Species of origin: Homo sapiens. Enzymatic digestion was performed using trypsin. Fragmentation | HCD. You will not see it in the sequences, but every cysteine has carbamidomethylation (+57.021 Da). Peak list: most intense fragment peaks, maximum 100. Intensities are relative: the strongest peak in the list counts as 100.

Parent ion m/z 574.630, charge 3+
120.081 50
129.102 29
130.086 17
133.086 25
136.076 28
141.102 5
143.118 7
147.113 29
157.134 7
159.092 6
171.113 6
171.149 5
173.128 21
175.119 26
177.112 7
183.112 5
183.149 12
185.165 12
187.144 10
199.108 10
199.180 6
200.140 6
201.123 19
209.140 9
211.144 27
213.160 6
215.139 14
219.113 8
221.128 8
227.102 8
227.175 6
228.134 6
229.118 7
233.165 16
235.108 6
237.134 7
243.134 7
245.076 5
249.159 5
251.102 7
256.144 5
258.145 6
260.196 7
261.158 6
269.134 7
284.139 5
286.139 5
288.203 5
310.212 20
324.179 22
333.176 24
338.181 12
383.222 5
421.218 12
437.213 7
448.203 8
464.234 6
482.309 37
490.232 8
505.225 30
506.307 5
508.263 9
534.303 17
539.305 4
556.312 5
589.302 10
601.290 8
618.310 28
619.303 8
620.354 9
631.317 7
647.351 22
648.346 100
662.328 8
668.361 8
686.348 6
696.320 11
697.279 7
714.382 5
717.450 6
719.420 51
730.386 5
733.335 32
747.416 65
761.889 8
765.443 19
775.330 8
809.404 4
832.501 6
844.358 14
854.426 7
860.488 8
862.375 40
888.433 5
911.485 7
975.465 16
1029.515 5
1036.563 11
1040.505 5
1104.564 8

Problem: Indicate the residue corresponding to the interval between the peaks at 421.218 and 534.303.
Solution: The residue mass of leucine or isoleucine (L/I) is 113.084, which matches the gap of 113.085.

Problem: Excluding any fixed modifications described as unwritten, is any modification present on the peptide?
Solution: Yes, the peptide is modified: deamidation on Q14.

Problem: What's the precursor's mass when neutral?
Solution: That works out to 1720.868 Da: (m/z − 1.00728) × 3.

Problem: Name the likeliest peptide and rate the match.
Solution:
1. RYTLNVLEDLGDGQ(deam)K (90%)

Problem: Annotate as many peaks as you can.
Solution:
- 147.113: y1
- 333.176: y3
- 448.203: y4
- 505.225: y5
- 618.310: y6
- 733.335: y7
- 862.375: y8
- 975.465: y9
- 421.218: b3
- 534.303: b4
- 648.346: b5
- 747.416: b6
- 1104.564: b9
- 129.102: y1-H2O
- 130.086: y1-NH3
- 258.145: y2-H2O
- 631.317: b5-NH3
- 730.386: b6-NH3
- 686.348: b12-H2O^2+
- 506.307: a4
- 620.354: a5
- 719.420: a6
- 286.139: internal DLG
- 136.076: imm. Y

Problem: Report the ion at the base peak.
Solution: m/z 648.346, ion b5, the first 5 residues (RYTLN), charge 1+.

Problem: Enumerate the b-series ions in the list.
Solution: b3, b4, b5, b6 and b9.

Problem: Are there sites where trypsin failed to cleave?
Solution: Yes, 1: after R1.